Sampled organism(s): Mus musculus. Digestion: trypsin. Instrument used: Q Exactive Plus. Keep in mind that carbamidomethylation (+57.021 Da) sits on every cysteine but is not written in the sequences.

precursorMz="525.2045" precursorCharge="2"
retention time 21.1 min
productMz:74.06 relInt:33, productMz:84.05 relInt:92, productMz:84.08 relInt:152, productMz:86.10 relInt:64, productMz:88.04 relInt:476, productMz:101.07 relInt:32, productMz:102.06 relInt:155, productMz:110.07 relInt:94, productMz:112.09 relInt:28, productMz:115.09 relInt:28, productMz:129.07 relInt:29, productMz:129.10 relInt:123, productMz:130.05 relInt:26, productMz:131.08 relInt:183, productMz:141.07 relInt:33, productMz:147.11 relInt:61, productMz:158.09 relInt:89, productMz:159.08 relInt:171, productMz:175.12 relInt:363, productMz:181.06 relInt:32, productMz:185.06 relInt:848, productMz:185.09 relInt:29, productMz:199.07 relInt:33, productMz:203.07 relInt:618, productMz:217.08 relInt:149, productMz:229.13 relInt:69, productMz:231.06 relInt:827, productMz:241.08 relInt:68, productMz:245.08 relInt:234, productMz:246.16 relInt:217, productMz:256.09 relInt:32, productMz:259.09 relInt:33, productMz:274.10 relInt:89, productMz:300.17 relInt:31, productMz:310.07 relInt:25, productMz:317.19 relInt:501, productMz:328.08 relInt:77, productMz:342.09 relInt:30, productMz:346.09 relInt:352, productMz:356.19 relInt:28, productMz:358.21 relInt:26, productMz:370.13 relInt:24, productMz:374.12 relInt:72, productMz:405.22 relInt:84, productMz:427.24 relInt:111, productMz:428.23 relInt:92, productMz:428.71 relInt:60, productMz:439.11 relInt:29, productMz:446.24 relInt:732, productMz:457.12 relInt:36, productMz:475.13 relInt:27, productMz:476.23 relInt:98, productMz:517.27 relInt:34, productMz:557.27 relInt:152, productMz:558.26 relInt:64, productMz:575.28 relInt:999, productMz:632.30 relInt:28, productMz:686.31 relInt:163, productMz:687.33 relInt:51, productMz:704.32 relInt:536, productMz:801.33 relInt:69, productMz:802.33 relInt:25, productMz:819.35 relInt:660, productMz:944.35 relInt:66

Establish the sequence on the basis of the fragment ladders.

The precursor is at m/z 525.2045, its charge is 2+, and its neutral mass is 1048.394 Da.

y ions, from the C-terminus, starting at water plus a proton (19.018):
y1 175.12: +156.10 = R
y2 246.16: +71.04 = A
y3 317.19: +71.03 = A
y4 446.24: +129.05 = E
y5 575.28: +129.04 = E
y6 704.32: +129.04 = E
y7 819.35: +115.03 = D
From the last y ion to the intact peptide (MH+): 230.05 = maybe D + D

b ladder, starting at 1.007 for a proton, read from the N-terminus:
b2 231.06: +230.05 = maybe D + D
b3 346.09: +115.03 = D
b4 475.13: +129.04 = E

The steps fix [230.05]DEEEAAR, where a mass stands for residues that they leave open.

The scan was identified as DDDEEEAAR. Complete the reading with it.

- DD: calculated 230.054, observed 230.05
Whole peptide: calculated 1048.395 Da, measured 1048.394.

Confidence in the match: very high
What each peak is: 84.05 = immonium E-H2O, 88.04 = a1, 102.06 = immonium E, 112.09 = immonium R-NH3, 158.09 = y1-NH3, 175.12 = y1, 203.07 = a2, 217.08 = DE-CO internal, 229.13 = y2-NH3, 231.06 = b2, 241.08 = EE-H2O internal, 245.08 = DE internal, 246.16 = y2, 259.09 = EE internal, 300.17 = y3-NH3, 317.19 = y3, 328.08 = b3-H2O, 346.09 = b3, 374.12 = DEE internal, 428.23 = y4-H2O, 446.24 = y4, 457.12 = b4-H2O, 475.13 = b4, 557.27 = y5-H2O, 575.28 = y5, 686.31 = y6-H2O, 704.32 = y6, 801.33 = y7-H2O, 802.33 = y7-NH3, 819.35 = y7